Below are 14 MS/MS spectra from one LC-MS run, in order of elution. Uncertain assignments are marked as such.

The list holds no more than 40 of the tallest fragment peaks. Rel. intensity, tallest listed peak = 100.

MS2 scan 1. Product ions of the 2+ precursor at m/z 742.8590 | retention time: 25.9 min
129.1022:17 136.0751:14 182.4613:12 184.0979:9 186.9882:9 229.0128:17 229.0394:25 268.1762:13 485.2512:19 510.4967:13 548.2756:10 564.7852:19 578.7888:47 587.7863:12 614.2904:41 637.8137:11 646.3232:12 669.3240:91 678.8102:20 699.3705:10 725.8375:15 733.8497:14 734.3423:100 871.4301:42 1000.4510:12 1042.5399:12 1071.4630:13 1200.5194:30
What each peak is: {"y3 +RYF": 485.25, "y4 +E": 614.29, "y8": 1071.46, "y9 +E": 1200.52, "y10^2 +R": 678.81, "b7": 871.43, "b8 +E": 1000.45, "b9^2 +R": 578.79, "b2-NH3": 268.18, "precursor-H2O^2": 733.85, "precursor-NH3^2": 734.34, "imm. Y": 136.08}
Assignment: KREQAEEERYF
Posterior probability: 0.99
Chemical formula: C64H97N19O22
Precursor error: -1.4 ppm
Observed mass: 1483.703 Da
Specificity: one end was not made by the enzyme
Residues whose order the peaks leave open: Q4-E7, Y10-F11

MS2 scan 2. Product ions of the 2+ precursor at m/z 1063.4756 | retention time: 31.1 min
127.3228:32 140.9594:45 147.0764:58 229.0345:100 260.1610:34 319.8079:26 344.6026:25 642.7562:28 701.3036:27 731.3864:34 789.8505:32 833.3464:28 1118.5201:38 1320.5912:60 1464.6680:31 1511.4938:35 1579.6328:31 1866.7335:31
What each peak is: {"y1 +Q": 147.08, "y2 +I": 260.16, "b7": 731.39, "b11": 1118.52, "b13 +SN(+0.98)": 1320.59, "b15 +GS": 1464.67, "b16^2 +N": 789.85}
Assignment: KALTSETNGTDSN(+0.98)GSNSSNIQ
Posterior probability: 0.80
Next best: KALTSETN(+0.98)GTDSNGSNSSNIQ 0.05; something unlisted 0.15
The fragments leave the site open.
Observed mass: 2124.937 Da

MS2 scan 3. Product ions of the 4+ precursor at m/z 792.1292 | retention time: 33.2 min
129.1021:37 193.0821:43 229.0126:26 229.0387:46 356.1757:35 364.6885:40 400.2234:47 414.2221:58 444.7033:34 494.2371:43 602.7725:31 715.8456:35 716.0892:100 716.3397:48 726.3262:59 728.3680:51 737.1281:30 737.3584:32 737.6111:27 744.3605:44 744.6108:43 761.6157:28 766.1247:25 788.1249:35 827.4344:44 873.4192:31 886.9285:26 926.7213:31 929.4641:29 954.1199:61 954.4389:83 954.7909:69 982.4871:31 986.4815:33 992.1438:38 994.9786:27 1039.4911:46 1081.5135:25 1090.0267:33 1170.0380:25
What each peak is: {"y2 +SS": 193.08, "y18^2": 1039.49, "y19^2 +T": 1090.03, "y20^2 +C(+57.02)": 1170.04, "b6": 728.37, "b6^2": 364.69, "b7 +V": 827.43, "b7^2": 414.22, "b8^2 +C(+57.02)": 494.24, "b16^2": 929.46, "b24^3": 954.12, "y19-NH3^2": 1081.51, "b6-NH3^2": 356.18}
Assignment: KDRVNDVC(+57.02)TN(+0.98)GQDLIKKNNHHEENISS
Posterior probability: 0.55
Next best: KDRVNDVC(+57.02)TNGQDLIKKNNHHEEN(+0.98)ISS 0.10; KDRVNDVC(+57.02)TNGQDLIKKNN(+0.98)HHEENISS 0.10; KDRVNDVC(+57.02)TNGQDLIKKN(+0.98)NHHEENISS 0.10; something unlisted 0.15
The fragments leave the site open.
Observed mass: 3164.488 Da

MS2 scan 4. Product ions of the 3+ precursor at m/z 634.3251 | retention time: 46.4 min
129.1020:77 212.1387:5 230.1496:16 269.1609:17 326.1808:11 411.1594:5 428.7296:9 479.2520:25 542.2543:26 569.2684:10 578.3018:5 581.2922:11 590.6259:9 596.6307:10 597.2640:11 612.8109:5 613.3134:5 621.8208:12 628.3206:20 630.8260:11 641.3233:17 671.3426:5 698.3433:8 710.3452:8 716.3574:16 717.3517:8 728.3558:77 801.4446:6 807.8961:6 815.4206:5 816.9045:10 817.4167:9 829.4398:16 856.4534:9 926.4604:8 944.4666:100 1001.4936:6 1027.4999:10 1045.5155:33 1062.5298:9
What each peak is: {"y2 +HI": 269.16, "y7": 856.45, "y7^2": 428.73, "b8": 829.44, "b10 +SE": 1045.52, "b15^2": 816.90, "b10-H2O": 1027.50, "b15-H2O^2": 807.90, "a8": 801.44, "precursor-H2O^3": 628.32}
Assignment: KAVKN(+0.98)SAESEGM(+15.99)RRAHI
Posterior probability: 0.50
Next best: something unlisted 0.50
Observed mass: 1899.953 Da

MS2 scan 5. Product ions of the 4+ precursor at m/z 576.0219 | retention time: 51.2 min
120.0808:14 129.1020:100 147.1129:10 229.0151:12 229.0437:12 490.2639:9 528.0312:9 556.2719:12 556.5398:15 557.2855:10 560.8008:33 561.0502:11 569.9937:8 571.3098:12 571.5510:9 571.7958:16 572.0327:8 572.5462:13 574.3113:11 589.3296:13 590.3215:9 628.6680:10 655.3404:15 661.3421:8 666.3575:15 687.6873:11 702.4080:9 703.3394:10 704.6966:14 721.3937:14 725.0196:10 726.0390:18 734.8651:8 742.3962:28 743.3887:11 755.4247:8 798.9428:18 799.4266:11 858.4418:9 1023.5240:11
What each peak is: {"y1 +K": 147.11, "y5": 574.31, "y6 +F": 721.39, "y7 +H": 858.44, "b10^2": 556.27, "y1-H2O": 129.10, "y5-NH3": 557.29, "imm. F": 120.08}
Assignment: KSHRGM(+15.99)TPAEAEMHFLENAK picked at isotope +1
Posterior probability: 0.75
Next best: KSHRGMTP(+15.99)AEAEMHFLENAK picked at isotope +1 0.05; KSHRGMTPAEAEM(+15.99)HFLENAK picked at isotope +1 0.05; something unlisted 0.15
The fragments leave the site open.
Observed mass: 2300.058 Da (M+1 peak)

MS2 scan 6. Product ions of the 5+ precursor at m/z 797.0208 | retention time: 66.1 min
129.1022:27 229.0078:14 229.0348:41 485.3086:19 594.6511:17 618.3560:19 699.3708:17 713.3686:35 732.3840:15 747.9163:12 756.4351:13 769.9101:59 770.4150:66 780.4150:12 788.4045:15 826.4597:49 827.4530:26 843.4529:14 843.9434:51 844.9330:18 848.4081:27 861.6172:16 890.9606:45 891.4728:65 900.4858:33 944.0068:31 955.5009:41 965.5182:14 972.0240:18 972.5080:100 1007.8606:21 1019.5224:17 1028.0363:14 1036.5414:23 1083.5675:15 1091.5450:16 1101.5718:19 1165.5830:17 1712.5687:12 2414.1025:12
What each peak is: {"y5": 618.36, "y7 +DN(+0.98)": 848.41, "y14^2": 843.94, "y15^2 +I": 900.49, "y16^2 +S": 944.01, "y17^2 +G": 972.51, "y18^2 +Q": 1036.54, "y20^2 +EE": 1165.58, "b2^2 +KK": 129.10, "b4 +LD": 485.31, "b13^2": 713.37, "b14^2 +L": 769.91, "b15^2 +L": 826.46, "b17^2 +EE": 955.50, "b18^2 +Q": 1019.52, "b20^2 +GS": 1091.55, "b29^3": 1083.57, "y15-H2O^2": 891.47, "y18-NH3^2": 1028.04, "b14^2 isotope": 770.42}
Assignment: KKLDPAQSASRENLLEEQGSIALRQEQIDN(+0.98)QTRIT
Posterior probability: 0.85
Next best: something unlisted 0.15
Chemical formula: C166H282N52O61
Precursor error: +2.8 ppm
Observed mass: 3980.068 Da
Residues whose order the peaks leave open: L3-D4, P5-N13, A22-I28, Q31-T35

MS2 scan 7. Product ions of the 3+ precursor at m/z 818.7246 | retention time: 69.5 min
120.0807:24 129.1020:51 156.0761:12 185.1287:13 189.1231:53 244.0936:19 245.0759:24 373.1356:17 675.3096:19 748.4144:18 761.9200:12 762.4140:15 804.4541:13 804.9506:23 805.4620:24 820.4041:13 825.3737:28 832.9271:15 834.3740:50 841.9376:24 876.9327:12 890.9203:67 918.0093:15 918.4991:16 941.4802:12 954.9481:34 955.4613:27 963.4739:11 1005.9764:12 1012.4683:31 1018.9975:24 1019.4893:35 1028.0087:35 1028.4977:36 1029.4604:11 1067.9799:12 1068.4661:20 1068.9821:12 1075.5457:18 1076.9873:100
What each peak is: {"y2 +AV": 189.12, "y18^2": 1005.98, "b15^2": 834.37, "b16^2 +I": 890.92, "b17^2 +Q": 954.95, "b18^2 +D": 1012.47, "b19^2 +E": 1076.99, "b15-H2O^2": 825.37, "b16-H3PO4^2": 841.94, "b18-H3PO4^2": 963.47, "b19-H3PO4^2": 1028.01, "b19-H2O^2": 1067.98, "b19-NH3^2": 1068.47, "internal IA": 185.13, "internal QD": 244.09, "internal DE": 245.08, "internal QDE": 373.14}
Assignment: KADEGKKETS(+79.97)PESSLIQDEIAV
Posterior probability: 0.50
Next best: KADEGKKETSPES(+79.97)SLIQDEIAV 0.15; KADEGKKETSPESS(+79.97)LIQDEIAV 0.10; KADEGKKET(+79.97)SPESSLIQDEIAV 0.05
The fragments leave the site open.
Observed mass: 2453.152 Da

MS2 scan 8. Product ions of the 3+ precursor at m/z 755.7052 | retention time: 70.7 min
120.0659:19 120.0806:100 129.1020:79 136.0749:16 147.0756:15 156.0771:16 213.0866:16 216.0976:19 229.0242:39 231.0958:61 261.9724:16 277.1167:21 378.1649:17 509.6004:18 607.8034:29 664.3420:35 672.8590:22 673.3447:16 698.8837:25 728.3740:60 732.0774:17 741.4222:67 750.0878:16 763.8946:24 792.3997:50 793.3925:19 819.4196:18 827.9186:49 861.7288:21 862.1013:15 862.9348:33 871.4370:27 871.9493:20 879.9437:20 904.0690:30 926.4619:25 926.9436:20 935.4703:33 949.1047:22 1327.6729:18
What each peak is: {"y1 +T": 120.07, "b11^2": 607.80, "b12 +L": 1327.67, "b12^2": 664.34, "b13^2 +Q": 728.37, "b14^2 +A": 763.89, "b15^2 +G": 792.40, "b16^2 +A": 827.92, "b17^2 +S": 871.44, "b18^2 +Q": 935.47, "y2-H2O": 231.10, "y3-H2O": 378.16, "b16-NH3^2": 819.42, "b17-NH3^2": 862.93, "b18-H2O^2": 926.46, "b18-NH3^2": 926.94, "internal SQ": 216.10, "internal FE": 277.12, "imm. F": 120.08}
Assignment: KLSELDDRADALQAGASQFET
Posterior probability: 0.90
Chemical formula: C95H153N27O37
Precursor error: +0.8 ppm
Observed mass: 2264.094 Da
Specificity: one end was not made by the enzyme
Residues whose order the peaks leave open: K1-A11, F19-E20

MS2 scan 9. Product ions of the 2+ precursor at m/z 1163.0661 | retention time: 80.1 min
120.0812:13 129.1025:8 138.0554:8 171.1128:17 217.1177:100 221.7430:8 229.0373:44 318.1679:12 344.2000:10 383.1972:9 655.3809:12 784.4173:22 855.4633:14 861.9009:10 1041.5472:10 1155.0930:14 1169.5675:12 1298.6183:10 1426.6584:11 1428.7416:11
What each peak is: {"y2 +PT": 217.12, "y3 +T": 318.17, "b2 +AV": 171.11, "b7": 655.38, "b8 +E": 784.42, "b9 +A": 855.46, "b13": 1169.57, "b14 +E": 1298.62, "b15 +Q": 1426.66, "imm. F": 120.08}
Assignment: AVVDKAAEAGGAEEQYGFLTTPT
Posterior probability: 0.90
Chemical formula: C102H157N25O37
Precursor error: +0.2 ppm
Observed mass: 2324.118 Da
Specificity: one end was not made by the enzyme
Residues whose order the peaks leave open: A1-V2, V3-A7, G10-E13, Y16-T20, P22-T23

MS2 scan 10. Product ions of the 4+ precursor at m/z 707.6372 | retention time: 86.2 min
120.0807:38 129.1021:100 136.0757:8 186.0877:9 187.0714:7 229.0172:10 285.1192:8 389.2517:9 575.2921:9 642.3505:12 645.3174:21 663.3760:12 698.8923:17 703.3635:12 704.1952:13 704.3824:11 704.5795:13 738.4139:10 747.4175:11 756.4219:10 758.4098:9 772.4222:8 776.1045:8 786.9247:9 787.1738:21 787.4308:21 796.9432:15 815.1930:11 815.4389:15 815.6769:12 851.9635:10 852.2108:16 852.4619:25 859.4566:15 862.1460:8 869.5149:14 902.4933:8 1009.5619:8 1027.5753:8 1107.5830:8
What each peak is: {"y6": 772.42, "y7 +S": 859.46, "y9 +TF": 1107.58, "b11^2": 642.35, "b12^2 +I": 698.89, "b13^2 +P": 747.42, "b14^2 +V": 796.94, "b13-H2O^2": 738.41, "b15-H2O^2": 851.96, "b15-NH3^2": 852.46, "b16-H2O^2": 902.49, "imm. F": 120.08}
Assignment: KLLEGEENRITIPVQTFSNLQIRE
Posterior probability: 0.90
Chemical formula: C124H207N35O40
Precursor error: -1.5 ppm
Observed mass: 2826.520 Da
Specificity: one end was not made by the enzyme
Residues whose order the peaks leave open: K1-T11, T16-F17, N19-E24

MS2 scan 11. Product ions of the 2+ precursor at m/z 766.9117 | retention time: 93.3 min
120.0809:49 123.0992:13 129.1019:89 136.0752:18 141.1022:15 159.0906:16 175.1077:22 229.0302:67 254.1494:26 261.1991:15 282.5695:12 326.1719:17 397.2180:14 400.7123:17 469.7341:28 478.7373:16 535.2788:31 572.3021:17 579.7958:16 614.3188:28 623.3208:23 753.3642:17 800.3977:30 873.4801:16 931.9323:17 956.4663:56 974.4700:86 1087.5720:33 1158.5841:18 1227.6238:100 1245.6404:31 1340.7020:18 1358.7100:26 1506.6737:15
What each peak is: {"y2 +VG": 175.11, "b6": 572.30, "b8^2 +LD": 400.71, "b10 +SS": 974.47, "b11 +L": 1087.57, "b12 +A": 1158.58, "b12^2": 579.80, "b13 +S": 1245.64, "b13^2": 623.32, "b14 +L": 1358.71, "b10-H2O": 956.47, "b10-H2O^2": 478.74, "b11-H2O^2": 535.28, "b13-H2O": 1227.62, "b13-H2O^2": 614.32, "b14-H2O": 1340.70}
Assignment: KALGSDLDSSLASLVG
Posterior probability: 0.90
Chemical formula: C65H113N17O25
Precursor error: -0.3 ppm
Observed mass: 1531.809 Da
Specificity: one end was not made by the enzyme
Residues whose order the peaks leave open: K1-D6, L7-D8, V15-G16

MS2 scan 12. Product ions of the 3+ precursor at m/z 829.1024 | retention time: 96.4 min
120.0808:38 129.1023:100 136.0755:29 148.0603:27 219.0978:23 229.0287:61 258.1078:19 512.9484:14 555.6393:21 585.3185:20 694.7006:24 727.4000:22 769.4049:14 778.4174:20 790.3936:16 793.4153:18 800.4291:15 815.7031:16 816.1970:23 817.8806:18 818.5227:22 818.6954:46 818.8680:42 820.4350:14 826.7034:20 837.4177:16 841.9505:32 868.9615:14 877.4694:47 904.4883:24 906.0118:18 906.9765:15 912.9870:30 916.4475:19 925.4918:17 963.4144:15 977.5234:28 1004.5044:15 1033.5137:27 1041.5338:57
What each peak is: {"y1 +E": 148.06, "y2 +A": 219.10, "b12^2": 727.40, "b14^2 +TQ": 841.95, "b15^2 +A": 877.47, "b16^2 +A": 912.99, "b18^2 +QE": 1041.53, "b13-NH3^2": 769.40, "b15-NH3^2": 868.96}
Assignment: KTELENKLQQQLTQAAQELAAE picked at isotope +1
Posterior probability: 0.90
Chemical formula: C105H178N30O39
Observed mass: 2484.285 Da (M+1 peak)
Residues whose order the peaks leave open: K1-L12, T13-Q14, Q17-E18, L19-A20

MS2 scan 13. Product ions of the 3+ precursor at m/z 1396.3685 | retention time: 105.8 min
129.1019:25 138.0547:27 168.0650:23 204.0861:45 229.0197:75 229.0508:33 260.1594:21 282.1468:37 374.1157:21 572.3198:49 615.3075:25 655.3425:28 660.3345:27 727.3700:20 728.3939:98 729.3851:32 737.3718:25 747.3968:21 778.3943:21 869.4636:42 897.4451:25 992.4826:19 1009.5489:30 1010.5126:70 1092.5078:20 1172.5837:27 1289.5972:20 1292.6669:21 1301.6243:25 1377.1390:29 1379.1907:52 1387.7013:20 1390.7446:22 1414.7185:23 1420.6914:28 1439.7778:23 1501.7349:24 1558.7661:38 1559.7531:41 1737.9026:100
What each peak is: {"y2 +LQ": 260.16, "y9": 1172.58, "y10 +E": 1301.62, "y11 +L": 1414.72, "y12 +S": 1501.73, "y13 +G": 1558.77, "b5": 572.32, "b13": 1439.78, "b12-NH3^2": 655.34}
Assignment: KC(+57.02)GILPISQESLLLGDVAYYDYQGSLEEQEERIQLQ picked at isotope +2
Posterior probability: 0.60
Next best: something unlisted 0.40
Observed mass: 4186.084 Da (M+2 peak)

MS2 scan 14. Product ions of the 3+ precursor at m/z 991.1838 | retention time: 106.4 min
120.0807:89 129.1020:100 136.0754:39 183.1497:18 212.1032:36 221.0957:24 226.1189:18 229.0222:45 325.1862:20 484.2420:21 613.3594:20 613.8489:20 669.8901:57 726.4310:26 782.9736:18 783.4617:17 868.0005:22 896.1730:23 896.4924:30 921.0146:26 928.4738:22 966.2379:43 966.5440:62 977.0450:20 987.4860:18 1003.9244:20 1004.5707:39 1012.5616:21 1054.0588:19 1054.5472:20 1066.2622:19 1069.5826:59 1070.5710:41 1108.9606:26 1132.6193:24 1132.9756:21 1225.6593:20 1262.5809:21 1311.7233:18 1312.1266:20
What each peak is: {"y2 +MA": 221.10, "b13^2": 669.89, "b14^2 +I": 726.43, "b15^2 +I": 782.97, "b18^2 +C(+57.02)DI": 977.05, "b19^2 +A": 1012.56}
Assignment: KLGRPTLSSEVGIIIC(+57.02)DIANPASLDEMA picked at isotope +1
Posterior probability: 0.90
Chemical formula: C127H216N34O43S2
Observed mass: 2970.530 Da (M+1 peak)
Residues whose order the peaks leave open: K1-I13, C16-I18, N20-E26, M27-A28

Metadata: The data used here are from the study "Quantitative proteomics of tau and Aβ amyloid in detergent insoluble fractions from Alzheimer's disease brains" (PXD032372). Sample origin: Homo sapiens. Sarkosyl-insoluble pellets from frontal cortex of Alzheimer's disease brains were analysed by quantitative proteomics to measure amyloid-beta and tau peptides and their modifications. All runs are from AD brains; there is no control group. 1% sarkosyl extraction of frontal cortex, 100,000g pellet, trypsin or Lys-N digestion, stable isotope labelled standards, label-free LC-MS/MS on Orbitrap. Recorded for this sample: material: frontal cortex; clinical group: Alzheimer's disease. Proteins were cut into peptides with Lys-N. Acquired on Orbitrap Eclipse with HCD.